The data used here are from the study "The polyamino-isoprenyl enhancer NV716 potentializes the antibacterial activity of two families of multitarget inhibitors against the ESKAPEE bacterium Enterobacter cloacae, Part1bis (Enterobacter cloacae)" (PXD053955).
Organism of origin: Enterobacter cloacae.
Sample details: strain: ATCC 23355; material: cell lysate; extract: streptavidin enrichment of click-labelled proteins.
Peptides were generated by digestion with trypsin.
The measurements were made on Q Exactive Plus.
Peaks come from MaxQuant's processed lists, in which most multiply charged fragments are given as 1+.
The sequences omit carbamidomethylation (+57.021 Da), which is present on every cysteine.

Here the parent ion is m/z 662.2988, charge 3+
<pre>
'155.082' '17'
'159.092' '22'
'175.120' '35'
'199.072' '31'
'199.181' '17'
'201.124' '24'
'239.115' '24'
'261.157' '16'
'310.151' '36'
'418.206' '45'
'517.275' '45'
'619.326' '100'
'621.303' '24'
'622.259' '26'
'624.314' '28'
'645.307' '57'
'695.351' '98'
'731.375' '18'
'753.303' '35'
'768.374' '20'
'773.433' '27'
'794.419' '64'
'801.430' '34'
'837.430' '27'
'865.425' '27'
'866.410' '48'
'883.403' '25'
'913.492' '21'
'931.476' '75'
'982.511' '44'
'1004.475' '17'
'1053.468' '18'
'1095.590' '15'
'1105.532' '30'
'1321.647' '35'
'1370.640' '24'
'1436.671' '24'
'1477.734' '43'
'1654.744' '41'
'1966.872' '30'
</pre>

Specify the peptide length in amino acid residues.
The peptide has 17 residues.

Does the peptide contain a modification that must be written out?
No reportable modification.

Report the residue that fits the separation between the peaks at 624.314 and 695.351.
gap=71.037; residue=alanine (A); residue mass=71.037

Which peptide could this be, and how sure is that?
1. QAMSMDFGWHVAAQSYR	firm

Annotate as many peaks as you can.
[(159.092, "immonium W"), (175.120, "y(1)"), (624.314, "y(5)"), (695.351, "y(6)"), (794.419, "y(7)"), (931.476, "y(8)"), (1321.647, "y(11)"), (1436.671, "y(12)"), (1654.744, "y(14)")]

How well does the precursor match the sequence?
That is an error of +1.3 ppm, since the calculated m/z is 662.2979.

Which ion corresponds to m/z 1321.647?
The ion at m/z 1321.647 is y(11), corresponding to the last 11 residues (FGWHVAAQSYR), charge 1+.

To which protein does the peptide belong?
Glycogen synthase (glgA, A0A7H8ULP1), residues 454 to 470.

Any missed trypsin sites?
Missed cleavages: none.